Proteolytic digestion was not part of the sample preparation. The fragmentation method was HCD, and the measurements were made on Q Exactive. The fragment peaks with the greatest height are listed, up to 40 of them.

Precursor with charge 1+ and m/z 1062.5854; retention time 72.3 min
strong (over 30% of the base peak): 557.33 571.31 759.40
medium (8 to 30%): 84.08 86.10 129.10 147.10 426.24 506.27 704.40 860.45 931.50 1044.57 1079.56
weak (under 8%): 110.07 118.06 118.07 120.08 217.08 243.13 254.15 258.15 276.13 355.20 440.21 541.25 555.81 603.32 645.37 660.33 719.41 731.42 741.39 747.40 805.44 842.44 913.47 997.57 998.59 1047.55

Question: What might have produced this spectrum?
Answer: KETFPGVTAL
Confidence: 99%
Lower-ranked matches: none

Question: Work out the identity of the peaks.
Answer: imm(K-NH3) = 84.08 | imm(L/I) = 86.10 | imm(F) = 120.08 | int PGV = 254.15 | b2 = 258.15 | int PGVT = 355.20 | int PGVTA = 426.24 | b4 = 506.27 | y6 = 557.33 | b5 = 603.32 | b6 = 660.33 | y7 = 704.40 | b7-H2O = 741.39 | b7 = 759.40 | y8 = 805.44 | b8-H2O = 842.44 | b8 = 860.45 | b9-H2O = 913.47 | b9 = 931.50 | parent-H2O = 1044.57